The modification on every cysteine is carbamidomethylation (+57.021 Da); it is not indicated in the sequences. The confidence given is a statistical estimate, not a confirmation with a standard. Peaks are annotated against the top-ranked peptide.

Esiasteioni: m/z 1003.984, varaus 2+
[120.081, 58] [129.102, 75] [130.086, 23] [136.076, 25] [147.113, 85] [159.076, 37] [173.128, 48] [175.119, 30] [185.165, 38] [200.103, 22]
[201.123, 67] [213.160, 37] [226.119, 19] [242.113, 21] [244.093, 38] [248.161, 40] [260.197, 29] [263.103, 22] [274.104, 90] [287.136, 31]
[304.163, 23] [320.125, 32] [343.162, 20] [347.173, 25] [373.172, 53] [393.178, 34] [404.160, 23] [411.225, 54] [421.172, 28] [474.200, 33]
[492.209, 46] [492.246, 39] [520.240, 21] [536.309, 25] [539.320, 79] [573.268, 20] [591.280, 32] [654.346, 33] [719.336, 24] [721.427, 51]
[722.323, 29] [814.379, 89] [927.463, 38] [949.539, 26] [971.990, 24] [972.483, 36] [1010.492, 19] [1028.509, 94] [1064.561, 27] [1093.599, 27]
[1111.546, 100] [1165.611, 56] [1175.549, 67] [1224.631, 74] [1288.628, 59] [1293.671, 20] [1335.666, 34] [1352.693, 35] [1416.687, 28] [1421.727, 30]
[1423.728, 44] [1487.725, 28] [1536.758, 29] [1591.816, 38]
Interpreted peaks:
* 147.11 = y1
* 248.16 = y2
* 411.23 = y3
* 539.32 = y4
* 654.35 = y5
* 814.38 = y6
* 927.46 = y7
* 1028.51 = y8
* 1175.55 = y9
* 1288.63 = y10
* 1416.69 = y11
* 1487.73 = y12
* 201.12 = b2
* 373.17 = b4
* 520.24 = b5
* 591.28 = b6
* 719.34 = b7
* 129.10 = y1-18
* 130.09 = y1-17
* 1010.49 = y8-18
* 1111.55 = y9-64
* 1224.63 = y10-64
* 1352.69 = y11-64
* 1423.73 = y12-64
* 573.27 = b6-18
* 173.13 = a2
* 492.25 = a5
* 971.99 = parent-64^2
* 159.08 = int. TG
* 200.10 = int. AQ
* 263.10 = int. DF
* 274.10 = int. TGD
* 320.13 = int. GDF
* 347.17 = int. FAQ
* 404.16 = int. CDK
* 421.17 = int. TGDF
* 120.08 = immonium F
* 136.08 = immonium Y
* 972.48 = parent-64^2 M+1
Plausible peptides:
  VTGDFAQLM(+15.99)TLCDKYTK - 0.99
PTMs: oxidation on M9 | Molecular formula: C87H139N21O29S2 | Explained intensity: 69%

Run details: In terms of species, the sample is from Prevotella intermedia ATCC 25611 = DSM 20706. Experimental condition: strain: ATCC 25611; medium: brain-heart infusion and tryptic soy broth with hemin, vitamin K and cysteine; time: 24 h growth. Protease for the digest: trypsin. Instrument for these spectra: Orbitrap Fusion Lumos.